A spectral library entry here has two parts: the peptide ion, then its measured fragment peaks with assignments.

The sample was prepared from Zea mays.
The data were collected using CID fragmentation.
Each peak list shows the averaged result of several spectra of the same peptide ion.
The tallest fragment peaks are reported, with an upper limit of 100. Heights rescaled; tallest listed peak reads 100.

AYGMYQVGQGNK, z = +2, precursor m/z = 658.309
207.111 12 a2
210.023 3
212.017 4
235.103 4 b2
236.111 3
252.109 4
257.093 3
261.151 7 y2
292.128 46 b3
301.150 3 y3-NH3
307.104 3
314.138 4
314.172 3
318.173 13 y3
343.176 4
347.173 12
348.164 4
369.177 3
395.172 6 a4
423.168 8 b4
424.165 5
429.207 12 y4-NH3
439.208 3
446.230 5 y4
447.222 4 y8 2+
452.218 3
457.716 3
468.207 5
481.188 3
487.226 4
500.250 3
502.239 4
503.251 67 y5
504.729 3
509.237 4
513.237 7
515.213 5
534.190 4
546.751 3
547.235 5
558.233 17
568.230 4
585.293 7 y6-NH3
586.243 6
587.265 3
594.270 4
595.271 5
602.320 47 y6
602.777 3
603.284 4
606.260 3
617.288 4
619.807 3
622.774 5 y11 2+
623.287 15
625.851 4
627.764 6
627.778 7
628.772 8
629.792 4
636.263 4
643.273 6
649.308 6
650.293 8
652.287 4
652.614 3
653.236 5
697.263 4 b6-NH3
712.369 11
713.351 30 y7-NH3
714.281 15 b6
714.344 7 y7-NH3 13C
730.377 63 y7
743.318 4
747.357 4
747.368 3
768.321 5
775.402 3
787.410 5
793.343 3
794.369 4
813.352 11 b7
858.403 6
875.423 4
876.418 10 y8-NH3
887.404 5
887.443 3
888.471 3
893.437 100 y8
905.418 3
961.472 7
990.495 3
1024.474 19 y9
1035.442 3
1037.500 4
1064.463 7
1064.474 9 y10-NH3
1064.506 7
1074.547 8
1081.501 76 y10
Match probability: 0.99

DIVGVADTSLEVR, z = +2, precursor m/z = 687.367
201.120 11 a2
229.114 12 b2
274.181 4 y2
328.181 9 b3
357.206 5 a4
371.187 4
385.201 27 b4
403.223 4 y3
442.223 4
456.272 8 a5
484.269 10 b5
516.306 6 y4
555.303 4 b6
573.304 8 y11 2+
603.336 10 y5
704.384 26 y6
819.409 49 y7
890.444 100 y8
989.513 16 y9
1028.521 3 y10-H2O
1046.534 69 y10
1145.602 15 y11
Match probability: 0.99

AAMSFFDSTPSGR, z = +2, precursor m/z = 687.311
222.122 11
227.099 10
295.137 9
310.132 13
319.171 13 y3
329.183 10
359.170 17
359.248 11
360.233 10
361.147 14 b4
377.173 11
400.249 9
416.217 49 y4
419.160 13
428.242 9
451.216 8
458.221 11
458.304 15
460.212 10
464.206 10
475.135 9
491.218 8
501.231 8
503.269 13
513.204 12 internal MSFF
514.741 23
516.240 8
517.266 25 y5
524.211 15
526.304 29
526.804 40
529.290 8
529.769 10
536.191 9
536.286 9
542.246 11
542.331 9
543.220 8
544.800 29
550.747 8 y10 2+
561.263 11
568.307 10
572.280 9
576.185 11
582.207 9
586.267 17
601.810 8
602.260 12
604.296 44 y6
605.288 18
607.264 10 y11-H2O 2+
607.830 15
608.842 16
616.768 10
627.296 11
629.769 9
631.782 8
632.303 14
632.337 11
634.825 15
648.393 12
656.775 13
666.329 10
669.804 10
670.257 9
678.286 10 prec-H2O 2+
678.371 13
698.302 8
698.410 12
713.415 24
716.268 9
719.320 62 y7
749.413 45
770.302 15 b7
770.432 9
784.445 43
803.422 14
812.926 9
817.406 11
834.407 19
849.399 10
862.504 17
866.391 100 y8
874.469 12
883.515 18
905.426 35
930.431 21
946.509 15
948.430 13
954.542 22
956.494 27
991.535 8
1006.476 8
1013.461 63 y9
1034.479 41
1035.501 9
1051.601 35
1088.589 43
1099.567 14
1100.487 65 y10
Match probability: 0.99